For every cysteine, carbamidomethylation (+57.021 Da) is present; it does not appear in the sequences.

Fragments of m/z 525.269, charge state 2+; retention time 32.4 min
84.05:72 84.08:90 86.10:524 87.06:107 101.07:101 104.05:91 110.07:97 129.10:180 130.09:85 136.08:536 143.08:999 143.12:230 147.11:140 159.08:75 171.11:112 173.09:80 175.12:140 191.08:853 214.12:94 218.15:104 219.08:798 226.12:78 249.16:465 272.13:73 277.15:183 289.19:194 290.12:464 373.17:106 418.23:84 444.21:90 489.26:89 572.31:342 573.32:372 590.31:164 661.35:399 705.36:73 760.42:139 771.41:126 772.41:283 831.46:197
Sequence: SMAVATAEAAK - 0.99
Mods: none
Elemental formula: C43H76N12O16S
Calculated mass: 1048.5223 Da
Precursor neutral mass: 1048.523 Da
Stretches of unproven order: S1-M2
Peak assignments: 147.11 [y1 +K] | 218.15 [y2 +A] | 289.19 [y3 +A] | 418.23 [y4 +E] | 489.26 [y5 +A] | 590.31 [y6 +T] | 661.35 [y7 +A] | 760.42 [y8 +V] | 831.46 [y9 +A] | 219.08 [b2 +SM] | 290.12 [b3 +A] | 129.10 [y1-H2O] | 130.09 [y1-NH3] | 191.08 [a2] | 143.08 [int. AA] | 143.12 [int. AV-CO] | 171.11 [int. AV] | 173.09 [int. AT] | 373.17 [int. ATAE] | 84.05 [immonium E-H2O] | 84.08 [immonium K-NH3] | 104.05 [immonium M]

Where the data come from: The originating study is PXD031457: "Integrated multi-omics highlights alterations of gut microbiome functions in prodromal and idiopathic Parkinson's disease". The peptides result from digestion with trypsin. Analysis was carried out on Q Exactive HF.